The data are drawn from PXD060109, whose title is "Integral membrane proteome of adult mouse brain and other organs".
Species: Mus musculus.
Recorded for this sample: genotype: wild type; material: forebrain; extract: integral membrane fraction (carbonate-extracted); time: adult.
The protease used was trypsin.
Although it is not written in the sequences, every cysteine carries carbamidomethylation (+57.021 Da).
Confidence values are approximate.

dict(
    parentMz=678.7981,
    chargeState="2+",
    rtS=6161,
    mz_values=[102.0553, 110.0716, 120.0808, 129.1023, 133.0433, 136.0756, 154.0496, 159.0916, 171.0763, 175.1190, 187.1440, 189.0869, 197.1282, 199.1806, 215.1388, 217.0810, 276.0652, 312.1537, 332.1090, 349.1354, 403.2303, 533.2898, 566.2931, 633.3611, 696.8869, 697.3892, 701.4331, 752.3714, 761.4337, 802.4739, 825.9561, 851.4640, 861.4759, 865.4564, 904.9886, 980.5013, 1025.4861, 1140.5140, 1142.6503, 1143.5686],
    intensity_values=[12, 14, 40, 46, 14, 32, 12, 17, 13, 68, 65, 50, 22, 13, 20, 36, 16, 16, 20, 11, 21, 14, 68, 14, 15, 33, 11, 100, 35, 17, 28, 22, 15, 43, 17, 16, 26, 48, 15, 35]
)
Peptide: SEDCLWYLDR (0.99)
Molecular formula: C59H85N15O20S
Monoisotopic mass: 1355.5816 Da
Precursor mass error: +0.0 ppm
Bond coverage: 7 of 9
Protein: Protein shisa-4 (Shisa4, Q8CA71)
Residues: 28-37
Species: Mus musculus
Observed mass: 1355.582 Da
Residues the ladder does not order: S1-E2, L8-D9
Marked peaks:
102.06: imm E
133.04: imm C(cam)
136.08: imm Y
159.09: imm W
175.12: y1
189.09: a2
217.08: b2
276.07: int. DC
332.11: b3
403.23: y3
566.29: y4
752.37: y5
865.46: y6
1025.49: y7
1140.51: y8